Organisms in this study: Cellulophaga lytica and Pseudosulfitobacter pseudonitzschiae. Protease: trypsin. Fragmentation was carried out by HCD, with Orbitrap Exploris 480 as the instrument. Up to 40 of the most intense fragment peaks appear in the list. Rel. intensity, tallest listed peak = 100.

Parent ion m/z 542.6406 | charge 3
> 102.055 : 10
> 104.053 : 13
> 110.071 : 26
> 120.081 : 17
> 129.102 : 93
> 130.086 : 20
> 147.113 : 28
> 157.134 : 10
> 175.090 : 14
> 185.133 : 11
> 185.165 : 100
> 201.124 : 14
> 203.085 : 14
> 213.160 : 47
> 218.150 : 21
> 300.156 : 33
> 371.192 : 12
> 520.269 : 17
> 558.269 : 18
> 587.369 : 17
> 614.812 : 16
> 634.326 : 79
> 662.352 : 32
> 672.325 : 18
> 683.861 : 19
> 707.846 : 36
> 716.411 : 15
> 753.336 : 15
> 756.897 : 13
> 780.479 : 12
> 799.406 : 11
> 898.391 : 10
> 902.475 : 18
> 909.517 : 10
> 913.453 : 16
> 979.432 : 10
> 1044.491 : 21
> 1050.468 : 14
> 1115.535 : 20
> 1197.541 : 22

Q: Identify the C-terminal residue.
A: Residue: lysine (K).

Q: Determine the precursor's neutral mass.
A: Using (m/z − 1.00728) × 3, the mass is 1624.900 Da.

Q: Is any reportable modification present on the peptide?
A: No.

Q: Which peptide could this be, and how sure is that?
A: RIVFAEADHLDVLK
ID confidence: 0.99

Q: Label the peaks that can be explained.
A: {"129.10": "y1-H2O", "634.33": "b11 2+", "147.11": "y1", "110.07": "immonium H", "130.09": "y1-NH3", "683.86": "b12 2+", "902.48": "b8", "120.08": "immonium F", "587.37": "b5", "520.27": "b9 2+", "716.41": "b6", "185.13": "b3 2+", "102.06": "immonium E"}

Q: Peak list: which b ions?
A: b3, b5, b6, b8, b9, b11 and b12.